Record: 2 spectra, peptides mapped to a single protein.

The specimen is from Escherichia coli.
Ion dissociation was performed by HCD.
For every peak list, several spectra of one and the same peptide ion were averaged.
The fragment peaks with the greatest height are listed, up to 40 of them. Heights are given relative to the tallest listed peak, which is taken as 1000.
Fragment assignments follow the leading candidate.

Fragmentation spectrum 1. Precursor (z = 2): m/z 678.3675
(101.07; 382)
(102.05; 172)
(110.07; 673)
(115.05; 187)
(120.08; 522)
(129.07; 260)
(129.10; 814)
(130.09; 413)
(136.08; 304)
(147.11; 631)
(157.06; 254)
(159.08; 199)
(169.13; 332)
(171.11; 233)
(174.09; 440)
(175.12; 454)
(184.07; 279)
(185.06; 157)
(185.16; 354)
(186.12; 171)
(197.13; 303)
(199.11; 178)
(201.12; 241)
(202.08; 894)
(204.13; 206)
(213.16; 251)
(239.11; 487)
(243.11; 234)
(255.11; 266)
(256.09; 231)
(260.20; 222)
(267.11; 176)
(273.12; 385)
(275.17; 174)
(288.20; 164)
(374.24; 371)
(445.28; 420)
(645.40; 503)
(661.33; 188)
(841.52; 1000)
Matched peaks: y1+ +K (147.11) | y2+ +L (260.20) | y3+ +N (374.24) | y4+ +A (445.28) | y6+ +SL (645.40) | y8+ +PV (841.52) | b2+ +NS (202.08) | b3+ +A (273.12) | y1-H2O+ (129.10) | y1-NH3+ (130.09) | b2-H2O+ (184.07) | b2-NH3+ (185.06) | b3-H2O+ (255.11) | b3-NH3+ (256.09) | a2+ (174.09) | GG internal (115.05) | AG internal (129.07) | SA internal (159.08) | PV-CO internal (169.13) | PV internal (197.13) | SL internal (201.12) | GGQ internal (243.11) | imm(Q) (101.07)
Sequence: NSAGGQPVSLANLK - 99%

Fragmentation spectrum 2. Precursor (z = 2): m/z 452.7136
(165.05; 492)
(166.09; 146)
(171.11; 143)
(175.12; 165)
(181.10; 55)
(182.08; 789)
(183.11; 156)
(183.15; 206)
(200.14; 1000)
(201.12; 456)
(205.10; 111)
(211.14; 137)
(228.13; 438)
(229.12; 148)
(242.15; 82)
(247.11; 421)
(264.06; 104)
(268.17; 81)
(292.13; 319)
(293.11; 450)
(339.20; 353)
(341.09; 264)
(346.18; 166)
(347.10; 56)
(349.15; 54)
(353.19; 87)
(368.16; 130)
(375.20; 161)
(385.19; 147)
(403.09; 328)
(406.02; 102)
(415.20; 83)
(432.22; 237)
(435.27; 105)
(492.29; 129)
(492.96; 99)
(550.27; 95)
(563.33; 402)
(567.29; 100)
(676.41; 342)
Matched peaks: y1+ +Y (182.08) | b2+ +NI (228.13) | b3+ +F (375.20) | b4+ +G (432.22) | y2-H2O+ (292.13) | y2-NH3+ (293.11) | b4-NH3+ (415.20) | a2+ (200.14) | GYQ internal (349.15) | FGY internal (368.16)
Sequence: NIFGYQY - 98%

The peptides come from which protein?
Tryptophanase (tnaA, P0A853).

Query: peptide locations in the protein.
NIFGYQY (89-95), NSAGGQPVSLANLK (198-211).

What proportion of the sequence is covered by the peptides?
Out of 471 residues, 21; that is 4%.